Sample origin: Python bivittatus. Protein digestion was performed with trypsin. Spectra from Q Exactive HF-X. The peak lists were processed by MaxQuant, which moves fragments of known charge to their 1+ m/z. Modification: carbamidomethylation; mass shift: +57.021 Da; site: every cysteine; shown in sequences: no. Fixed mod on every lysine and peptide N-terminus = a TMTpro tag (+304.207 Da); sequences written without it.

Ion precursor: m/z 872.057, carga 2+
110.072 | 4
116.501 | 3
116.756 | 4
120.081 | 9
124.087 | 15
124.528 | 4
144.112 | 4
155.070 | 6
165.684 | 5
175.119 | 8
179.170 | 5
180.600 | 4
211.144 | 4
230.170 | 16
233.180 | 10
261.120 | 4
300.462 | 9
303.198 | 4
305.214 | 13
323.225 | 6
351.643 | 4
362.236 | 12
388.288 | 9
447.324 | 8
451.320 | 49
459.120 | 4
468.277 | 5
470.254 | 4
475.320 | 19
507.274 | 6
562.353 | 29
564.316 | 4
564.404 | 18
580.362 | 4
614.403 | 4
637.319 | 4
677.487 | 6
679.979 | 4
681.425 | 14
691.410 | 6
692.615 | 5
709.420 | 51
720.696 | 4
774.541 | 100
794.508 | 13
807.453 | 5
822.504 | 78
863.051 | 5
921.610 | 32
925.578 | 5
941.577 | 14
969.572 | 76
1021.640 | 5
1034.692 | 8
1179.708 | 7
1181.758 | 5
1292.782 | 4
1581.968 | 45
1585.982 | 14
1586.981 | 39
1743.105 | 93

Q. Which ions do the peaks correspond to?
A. 120.081 (Imm-F), 211.144 (int. PL), 305.214 (tag ion), 362.236 (b1), 447.324 (a2), 451.320 (y1), 475.320 (b2), 562.353 (b3), 564.404 (y2), 677.487 (y3), 681.425 (a4), 691.410 (b4-H2O), 709.420 (b4), 774.541 (y4), 794.508 (a5), 822.504 (b5), 863.051 (precursor-H2O²⁺), 921.610 (y5), 941.577 (a6), 969.572 (b6), 1034.692 (y6), 1179.708 (b8), 1181.758 (y7), 1292.782 (b9), 1743.105 (precursor)

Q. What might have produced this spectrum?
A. GLSFLFPLLK
How sure: 0.99

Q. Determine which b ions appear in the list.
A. b1, b2, b3, b4, b5, b6, b8 and b9.

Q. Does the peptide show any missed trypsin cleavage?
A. It has none.

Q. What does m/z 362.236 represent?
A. Ion: b1. m/z: 362.236. Corresponds to the first residue (G), charge 1+.

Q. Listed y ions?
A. y1, y2, y3, y4, y5, y6 and y7.